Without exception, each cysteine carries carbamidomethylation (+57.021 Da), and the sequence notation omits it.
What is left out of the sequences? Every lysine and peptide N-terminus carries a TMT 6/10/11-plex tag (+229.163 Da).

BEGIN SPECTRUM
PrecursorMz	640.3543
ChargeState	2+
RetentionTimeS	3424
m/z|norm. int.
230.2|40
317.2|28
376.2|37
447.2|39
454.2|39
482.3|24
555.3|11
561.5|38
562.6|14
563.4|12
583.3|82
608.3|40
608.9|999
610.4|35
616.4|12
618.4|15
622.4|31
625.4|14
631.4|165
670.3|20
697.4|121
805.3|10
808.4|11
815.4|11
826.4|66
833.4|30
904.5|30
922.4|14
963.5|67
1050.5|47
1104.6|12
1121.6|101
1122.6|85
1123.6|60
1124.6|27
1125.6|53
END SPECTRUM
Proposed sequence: SHESYAK
Match probability: 99%
Lower-ranked matches: none close
Monoisotopic mass: 1278.6974 Da
Mass error: -2.6 ppm
Bond coverage: 6 of 6
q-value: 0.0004
From protein: Sarcosine dehydrogenase, mitochondrial (Sardh, Q64380)
Location: 461-467
Species: Rattus norvegicus
Peak identities: 376.2 = y1, 447.2 = y2, 610.4 = y3, 697.4 = y4, 826.4 = y5, 963.5 = y6, 482.3 = y6(2+), 317.2 = b1, 454.2 = b2, 583.3 = b3, 833.4 = b5, 904.5 = b6, 815.4 = b5-H2O, 555.3 = a3, 631.4 = parent-H2O(2+)

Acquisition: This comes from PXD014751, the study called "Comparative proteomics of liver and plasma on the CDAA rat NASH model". Species of origin: Rattus norvegicus. Sample conditions: strain: Han Wistar (RjHan:WI); time: 12 weeks on diet; diet: CDAA and CSAA animals mixed in one TMT plex. Cleavage enzyme: trypsin. Fragmentation was carried out by CID, with Orbitrap Fusion Lumos as the instrument. Fragment m/z values are accurate only to about 0.5.